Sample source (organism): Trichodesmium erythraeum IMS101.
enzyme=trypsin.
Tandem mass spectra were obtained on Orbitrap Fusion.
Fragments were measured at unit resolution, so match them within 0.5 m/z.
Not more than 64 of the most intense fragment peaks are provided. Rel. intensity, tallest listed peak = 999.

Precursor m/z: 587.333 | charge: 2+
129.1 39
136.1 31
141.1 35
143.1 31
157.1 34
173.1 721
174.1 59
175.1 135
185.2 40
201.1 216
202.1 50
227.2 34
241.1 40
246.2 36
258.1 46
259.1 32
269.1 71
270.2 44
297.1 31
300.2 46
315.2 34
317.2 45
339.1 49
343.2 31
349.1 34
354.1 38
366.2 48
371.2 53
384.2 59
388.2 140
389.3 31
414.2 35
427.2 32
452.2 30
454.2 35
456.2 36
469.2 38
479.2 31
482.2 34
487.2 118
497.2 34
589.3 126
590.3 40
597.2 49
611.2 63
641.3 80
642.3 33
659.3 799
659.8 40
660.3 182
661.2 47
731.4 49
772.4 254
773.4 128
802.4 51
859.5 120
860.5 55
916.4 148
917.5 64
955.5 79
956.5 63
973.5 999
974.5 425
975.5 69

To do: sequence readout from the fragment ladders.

The neutral mass is 1172.651 Da for the 2+ precursor at m/z 587.333.

y ladder (C-terminus first), start = water + proton (19.018):
y1 175.1: +156.1 = R
y2 246.2: +71.1 = A
y3 317.2: +71.0 = A
y4 388.2: +71.0 = A
y5 487.2: +99.0 = V
y7 659.3: +172.1 = maybe A + T, or D + G; order not shown
y8 772.4: +113.1 = L/I
y9 859.5: +87.1 = S
y10 916.4: +56.9 = G
y11 973.5: +57.1 = G
Intact peptide (MH+) less the final y ion: 200.2 = maybe A + E, or L/I + S, or T + V; order not shown

b ladder, starting at 1.007 for a proton, read from the N-terminus:
b2 201.1: +200.1 = maybe A + E, or L/I + S, or T + V; order not shown
b3 258.1: +57.0 = G
b4 315.2: +57.1 = G

From these steps alone: [200.1 Da]GGSL[172.1 Da]VAAAR. Each L may be isoleucine.

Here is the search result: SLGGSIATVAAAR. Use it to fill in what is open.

200.1 Da is SL, whose residues add up to 200.116.
172.1 Da is AT, whose residues add up to 172.085.
Total: 1172.651 Da calculated, 1172.651 Da from the precursor.

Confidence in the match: 99%
Fragment matches: 157.1 is y1-H2O, 173.1 is a2, 175.1 is y1, 201.1 is b2, 246.2 is y2, 258.1 is b3, 297.1 is b4-H2O, 300.2 is y3-NH3, 315.2 is b4, 317.2 is y3, 371.2 is y4-NH3, 384.2 is b5-H2O, 388.2 is y4, 389.3 is y4 iso1, 469.2 is y5-H2O, 487.2 is y5, 497.2 is b6-H2O, 641.3 is y7-H2O, 659.3 is y7, 772.4 is y8, 773.4 is y8 iso1, 859.5 is y9, 860.5 is y9 iso1, 916.4 is y10, 917.5 is y10 iso1, 955.5 is y11-H2O, 973.5 is y11, 974.5 is y11 iso1